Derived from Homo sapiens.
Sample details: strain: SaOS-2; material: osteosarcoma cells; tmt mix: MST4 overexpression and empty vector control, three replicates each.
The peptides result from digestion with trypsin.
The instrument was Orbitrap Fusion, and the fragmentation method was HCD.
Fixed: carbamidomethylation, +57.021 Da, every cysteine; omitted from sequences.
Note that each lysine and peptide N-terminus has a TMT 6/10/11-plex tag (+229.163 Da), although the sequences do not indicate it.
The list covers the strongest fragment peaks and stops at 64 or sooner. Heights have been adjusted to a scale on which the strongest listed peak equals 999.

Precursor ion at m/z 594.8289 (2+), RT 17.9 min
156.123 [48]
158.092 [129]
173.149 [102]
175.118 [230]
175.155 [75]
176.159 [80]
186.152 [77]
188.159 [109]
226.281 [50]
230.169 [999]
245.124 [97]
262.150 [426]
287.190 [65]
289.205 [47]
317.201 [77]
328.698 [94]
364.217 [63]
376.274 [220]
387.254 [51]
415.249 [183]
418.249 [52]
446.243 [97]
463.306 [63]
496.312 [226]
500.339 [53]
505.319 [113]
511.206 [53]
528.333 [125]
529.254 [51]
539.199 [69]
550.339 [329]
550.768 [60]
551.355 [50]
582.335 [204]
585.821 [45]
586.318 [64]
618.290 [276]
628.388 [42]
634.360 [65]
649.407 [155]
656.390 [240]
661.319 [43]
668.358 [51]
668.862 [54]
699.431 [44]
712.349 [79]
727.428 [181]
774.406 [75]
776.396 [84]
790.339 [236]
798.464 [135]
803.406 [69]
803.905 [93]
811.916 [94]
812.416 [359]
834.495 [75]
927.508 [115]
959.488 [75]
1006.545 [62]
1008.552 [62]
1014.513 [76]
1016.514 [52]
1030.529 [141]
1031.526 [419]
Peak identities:
158.092: y1-NH3
175.118: y1
230.169: tag ion
245.124: y2-NH3
262.150: y2
287.190: b1
387.254: a2
415.249: b2
500.339: a3
528.333: b3
585.821: prec-H2O++
586.318: prec-NH3++
656.390: b4
661.319: y6
699.431: a5
727.428: b5
774.406: y7
798.464: b6
927.508: b7
Top candidate: GQLQAAESR [very high]
PTMs: only the fixed ones; Cleavages seen: 8 of 8; From protein: Hamartin (TSC1, Q92574); Stretches of unproven order: none